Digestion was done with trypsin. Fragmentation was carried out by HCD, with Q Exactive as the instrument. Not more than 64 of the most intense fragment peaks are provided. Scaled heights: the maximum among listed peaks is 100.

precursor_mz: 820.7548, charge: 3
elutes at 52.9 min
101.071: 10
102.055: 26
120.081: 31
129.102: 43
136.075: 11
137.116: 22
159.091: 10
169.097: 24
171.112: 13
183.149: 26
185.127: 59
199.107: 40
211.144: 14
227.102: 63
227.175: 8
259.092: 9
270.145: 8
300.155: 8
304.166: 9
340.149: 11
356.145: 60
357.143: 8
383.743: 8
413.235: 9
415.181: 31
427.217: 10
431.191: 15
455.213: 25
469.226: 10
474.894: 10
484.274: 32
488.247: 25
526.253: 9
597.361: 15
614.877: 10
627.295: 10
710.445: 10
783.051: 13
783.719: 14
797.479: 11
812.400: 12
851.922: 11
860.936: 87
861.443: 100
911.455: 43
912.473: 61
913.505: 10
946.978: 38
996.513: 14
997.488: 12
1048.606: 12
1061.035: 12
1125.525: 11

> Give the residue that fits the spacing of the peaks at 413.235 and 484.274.
The step is 71.039; alanine (A) has residue mass 71.037 and matches it.

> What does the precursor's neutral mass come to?
The value is 2459.243 Da, the product of (m/z − 1.00728) and 3.

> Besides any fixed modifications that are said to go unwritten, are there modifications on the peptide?
Yes (a heavy SILAC label on K14 and a heavy SILAC label on R22).

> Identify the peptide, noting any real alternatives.
LPEEVATPTTDEEK(+8.01)DSLIAIDR(+10.01)
Match probability: 99%

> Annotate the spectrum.
- imm. E, 102.055
- a2+, 183.149
- y1+, 185.127
- b2+, 211.144
- int(ATP), 270.145
- y2+, 300.155
- int(PEE), 356.145
- y3+, 413.235
- int(PTTD), 415.181
- int(PEEV), 455.213
- b4+, 469.226
- y4+, 484.274
- y5+, 597.361
- int(PEEVAT), 627.295
- y6+, 710.445
- y21+++, 783.051
- y7+, 797.479
- y14++, 812.400
- y15-H2O++, 851.922
- y15++, 860.936
- y15++ isotope, 861.443
- y16++, 911.455
- y17++, 946.978
- y18++, 996.513
- y9+, 1048.606
- y19++, 1061.035